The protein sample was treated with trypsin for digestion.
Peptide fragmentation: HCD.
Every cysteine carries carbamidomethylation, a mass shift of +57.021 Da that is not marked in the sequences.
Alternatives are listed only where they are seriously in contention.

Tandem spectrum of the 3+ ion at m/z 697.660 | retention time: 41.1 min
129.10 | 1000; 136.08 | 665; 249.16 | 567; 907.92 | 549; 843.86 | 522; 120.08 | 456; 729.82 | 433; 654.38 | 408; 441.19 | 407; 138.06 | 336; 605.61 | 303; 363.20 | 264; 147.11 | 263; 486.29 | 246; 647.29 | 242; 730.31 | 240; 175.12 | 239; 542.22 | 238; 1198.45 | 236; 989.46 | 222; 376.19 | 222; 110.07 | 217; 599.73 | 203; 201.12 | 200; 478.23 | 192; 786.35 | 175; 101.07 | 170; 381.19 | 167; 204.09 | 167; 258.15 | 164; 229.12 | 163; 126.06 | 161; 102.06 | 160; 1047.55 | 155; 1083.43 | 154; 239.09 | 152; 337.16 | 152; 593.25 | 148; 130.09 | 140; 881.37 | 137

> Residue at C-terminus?
Arginine, symbol R.

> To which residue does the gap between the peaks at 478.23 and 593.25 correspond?
Spacing 115.02 -> aspartate (D), residue mass 115.03.

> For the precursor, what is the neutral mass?
2089.958 Da = 3 × (m/z − 1.00728).

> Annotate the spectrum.
175.12 y1 +R; 363.20 y3 +TS; 478.23 y4 +D; 593.25 y5 +D; 881.37 y7 +CK; 441.19 y7²⁺; 1083.43 y9 +SD; 542.22 y9²⁺; 1198.45 y10 +D; 599.73 y10²⁺; 729.82 y12²⁺ +FL; 786.35 y13²⁺ +I; 843.86 y14²⁺ +D; 907.92 y15²⁺ +K; 605.61 y15³⁺; 989.46 y16²⁺ +Y; 249.16 a2; 201.12 DI-CO internal; 229.12 DI internal; 376.19 DIF internal; 120.08 imm(F); 136.08 imm(Y)

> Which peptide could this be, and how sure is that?
IYKDIFLDSDCKDDTSR
Match probability: 99%